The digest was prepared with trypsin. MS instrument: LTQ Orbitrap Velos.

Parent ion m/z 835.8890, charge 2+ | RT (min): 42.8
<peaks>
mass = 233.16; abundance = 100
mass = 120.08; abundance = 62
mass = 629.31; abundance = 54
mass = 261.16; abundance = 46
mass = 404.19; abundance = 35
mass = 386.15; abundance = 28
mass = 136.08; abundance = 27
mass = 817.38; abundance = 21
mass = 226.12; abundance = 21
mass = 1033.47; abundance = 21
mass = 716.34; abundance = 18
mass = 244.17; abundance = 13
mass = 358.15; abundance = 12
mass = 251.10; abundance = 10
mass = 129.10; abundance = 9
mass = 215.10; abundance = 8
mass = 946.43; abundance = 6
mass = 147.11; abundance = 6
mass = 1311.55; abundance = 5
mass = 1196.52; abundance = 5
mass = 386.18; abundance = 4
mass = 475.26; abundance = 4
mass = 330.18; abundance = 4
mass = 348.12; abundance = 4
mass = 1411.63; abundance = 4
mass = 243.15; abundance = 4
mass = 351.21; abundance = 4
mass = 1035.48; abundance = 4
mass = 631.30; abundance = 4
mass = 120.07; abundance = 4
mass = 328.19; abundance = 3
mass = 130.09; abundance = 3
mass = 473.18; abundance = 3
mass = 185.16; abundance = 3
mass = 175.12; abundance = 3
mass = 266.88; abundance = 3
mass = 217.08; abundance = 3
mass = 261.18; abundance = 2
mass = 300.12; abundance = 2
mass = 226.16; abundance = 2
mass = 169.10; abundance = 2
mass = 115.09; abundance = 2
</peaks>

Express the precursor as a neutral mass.
By the relation M = (m/z − 1.00728) × 2, M is 1669.763 Da.

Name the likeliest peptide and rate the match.
1) FIVDYSETSPQC[Carbamidomethyl]PK, 99%

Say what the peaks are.
147.11,y1+
244.17,y2+
404.19,y3+
629.31,y5+
716.34,y6+
817.38,y7+
946.43,y8+
1033.47,y9+
1196.52,y10+
1311.55,y11+
261.16,b2+
475.26,b4+
129.10,y1-H2O+
130.09,y1-NH3+
226.16,y2-H2O+
386.18,y3-H2O+
243.15,b2-H2O+
233.16,a2+
215.10,internal VD
217.08,internal SE
226.12,internal PQ
251.10,internal YS
328.19,internal IVD
386.15,internal PQC[Carbamidomethyl]
473.18,internal SPQC[Carbamidomethyl]
120.08,imm(F)
136.08,imm(Y)